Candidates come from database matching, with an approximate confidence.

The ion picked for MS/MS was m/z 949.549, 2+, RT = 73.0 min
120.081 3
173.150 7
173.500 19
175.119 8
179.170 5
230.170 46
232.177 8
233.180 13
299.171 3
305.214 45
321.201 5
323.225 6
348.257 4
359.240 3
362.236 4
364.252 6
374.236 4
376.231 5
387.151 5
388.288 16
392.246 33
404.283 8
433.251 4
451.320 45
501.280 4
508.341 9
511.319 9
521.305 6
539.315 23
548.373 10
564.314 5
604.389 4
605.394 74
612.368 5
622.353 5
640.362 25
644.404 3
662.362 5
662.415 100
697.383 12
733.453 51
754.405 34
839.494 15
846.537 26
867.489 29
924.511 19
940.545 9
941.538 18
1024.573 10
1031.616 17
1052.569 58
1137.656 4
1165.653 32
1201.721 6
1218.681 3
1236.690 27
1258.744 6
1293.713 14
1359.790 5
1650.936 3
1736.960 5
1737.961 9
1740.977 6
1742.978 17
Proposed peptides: {"[TMTpro]-SFTGGLGQLAGPGK[TMTpro]": "99%"}
PTMs: a TMTpro tag on the N-terminus and a TMTpro tag on K14 | Formula: C73[13C]14H142N18[15N]4O24 | Share of listed intensity explained: 75% | Backbone bonds with an ion: 13 of 13 | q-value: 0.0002 | Protein match: TSC22 domain family protein 4 (Tsc22d4, Q3B8N7) | Location: 165-178 | Taxon: Rattus norvegicus | Stretches of unproven order: none
Peak labels: y4 = 662.415 | y3 = 605.394 | b8 = 1052.569 | y5 = 733.453 | y1 = 451.320 | cleaved tag = 305.214 | b5 = 754.405 | b1 = 392.246 | b9 = 1165.653 | b6 = 867.489 | b10 = 1236.690 | y6 = 846.537 | b3 = 640.362 | b2 = 539.315 | b7 = 924.511 | y8 = 1031.616 | a6 = 839.494 | b11 = 1293.713 | b4 = 697.383 | a8 = 1024.573 | parent-H2O^2 = 940.545 | a2 = 511.319 | y2 = 508.341 | y11 = 1258.744 | a1 = 364.252 | y10 = 1201.721 | b2-H2O = 521.305 | b3-H2O = 622.353 | y12 = 1359.790 | a3 = 612.368 | a9 = 1137.656 | immonium F = 120.081 | internal LGQ = 299.171 | y4-H2O = 644.404 | b10-H2O = 1218.681

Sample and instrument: The sample analysed here came from Rattus norvegicus. Recorded for this sample: material: whole brain. Protease for the digest: trypsin. Instrument and fragmentation method: Orbitrap Fusion, HCD.